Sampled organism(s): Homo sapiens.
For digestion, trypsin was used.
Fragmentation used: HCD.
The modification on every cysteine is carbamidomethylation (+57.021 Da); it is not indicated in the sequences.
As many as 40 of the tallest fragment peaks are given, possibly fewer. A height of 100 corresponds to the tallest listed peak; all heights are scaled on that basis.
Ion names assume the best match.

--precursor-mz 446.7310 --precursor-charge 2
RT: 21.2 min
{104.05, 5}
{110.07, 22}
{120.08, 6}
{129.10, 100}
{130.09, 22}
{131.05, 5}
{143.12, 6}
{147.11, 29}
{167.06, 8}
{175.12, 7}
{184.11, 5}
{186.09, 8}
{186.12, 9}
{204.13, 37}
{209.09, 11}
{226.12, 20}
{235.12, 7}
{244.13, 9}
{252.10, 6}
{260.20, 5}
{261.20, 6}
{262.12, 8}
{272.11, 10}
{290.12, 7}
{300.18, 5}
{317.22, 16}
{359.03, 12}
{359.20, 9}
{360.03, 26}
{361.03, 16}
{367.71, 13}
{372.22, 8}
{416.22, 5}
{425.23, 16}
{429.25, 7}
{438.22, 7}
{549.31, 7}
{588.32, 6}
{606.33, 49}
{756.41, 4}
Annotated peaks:
ion	m/z
y1 +K	147.11
y2 +G	204.13
y3 +L	317.22
y5 +TM	549.31
y6 +G	606.33
y7^2 +K	367.71
y1-H2O	129.10
y1-NH3	130.09
y2-H2O	186.12
y6-H2O	588.32
y7-NH3^2	359.20
a1	131.05
precursor-NH3^2	438.22
int(GTM-H2O)	272.11
int(GTM)	290.12
imm(M)	104.05
Assignment: (carb)-DKGTMLGK
Reliability: confident
Not ruled out: none close
PTMs: carbamylation on the N-terminus
Chemical formula: C36H65N11O13S
Error: -1.1 ppm
Protein match: Carbamoyl-phosphate synthase [ammonia], mitochondrial (CPS1, P31327)
Location: 175-182
Organism: Homo sapiens
Neutral mass: 891.447 Da